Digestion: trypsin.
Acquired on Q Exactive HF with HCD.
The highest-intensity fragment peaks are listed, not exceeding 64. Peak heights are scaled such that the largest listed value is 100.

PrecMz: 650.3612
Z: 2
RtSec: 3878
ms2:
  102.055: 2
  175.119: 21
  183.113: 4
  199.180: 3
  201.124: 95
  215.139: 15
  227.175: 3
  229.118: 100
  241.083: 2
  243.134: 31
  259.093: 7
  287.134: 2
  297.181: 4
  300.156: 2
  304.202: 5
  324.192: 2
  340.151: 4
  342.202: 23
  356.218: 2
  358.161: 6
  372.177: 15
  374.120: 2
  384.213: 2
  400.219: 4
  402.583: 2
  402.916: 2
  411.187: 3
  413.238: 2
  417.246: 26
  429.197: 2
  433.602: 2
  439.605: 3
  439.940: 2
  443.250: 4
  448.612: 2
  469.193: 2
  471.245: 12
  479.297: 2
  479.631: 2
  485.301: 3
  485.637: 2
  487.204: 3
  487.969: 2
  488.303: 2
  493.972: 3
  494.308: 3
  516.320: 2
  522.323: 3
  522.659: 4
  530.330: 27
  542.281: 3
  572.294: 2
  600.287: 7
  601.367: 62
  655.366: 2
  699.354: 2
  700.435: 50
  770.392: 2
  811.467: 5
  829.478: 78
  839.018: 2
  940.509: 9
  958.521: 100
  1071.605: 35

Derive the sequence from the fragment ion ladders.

Converting the precursor at m/z 650.3612 (2+) to neutral mass gives 1298.708 Da.

The y series is read from the C-terminus and starts from water plus a proton (19.018):
y1 175.119: +156.101 = R
y3 417.246: +242.127 = a gap that could be E + L/I, or K + N
y4 530.330: +113.084 = L/I
y5 601.367: +71.037 = A
y6 700.435: +99.068 = V
y7 829.478: +129.043 = E
y8 958.521: +129.043 = E
y9 1071.605: +113.084 = L/I
Last y -> MH+ (whole peptide): 228.11 = a gap that could be D + L/I, or E + V, or M + P

b series, reading in from the N-terminus, initial value a proton (1.007):
b2 229.118: +228.111 = a gap that could be D + L/I, or E + V, or M + P
b3 342.202: +113.084 = L/I
b4 471.245: +129.043 = E
b5 600.287: +129.042 = E
b6 699.354: +99.067 = V
b7 770.392: +71.038 = A

Together the steps give (228.111 Da)LEEVAL(242.127 Da)R, with each open stretch written as its mass. L is written for L/I.

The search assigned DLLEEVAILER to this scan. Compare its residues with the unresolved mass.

The gap of 228.111 is DL, calculated 228.111.
The gap of 242.127 is LE, calculated 242.127.
The peptide's calculated mass is 1298.708 Da.

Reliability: confident
Peak identities: 102.055 imm E, 175.119 y1, 199.180 int LL-CO, 201.124 a2, 215.139 int LE-CO, 227.175 int LL, 229.118 b2, 241.083 int EE-H2O, 243.134 int LE, 259.093 int EE, 287.134 y2-NH3, 300.156 int EVA, 324.192 b3-H2O, 340.151 int EEV-H2O, 342.202 b3, 356.218 int LLE, 358.161 int EEV, 372.177 int LEE, 400.219 y3-NH3, 413.238 int EVAI, 417.246 y3, 429.197 int EEVA, 443.250 a4, 471.245 b4, 530.330 y4, 572.294 a5, 600.287 b5, 601.367 y5, 699.354 b6, 700.435 y6, 770.392 b7, 811.467 y7-H2O, 829.478 y7, 940.509 y8-H2O, 958.521 y8, 1071.605 y9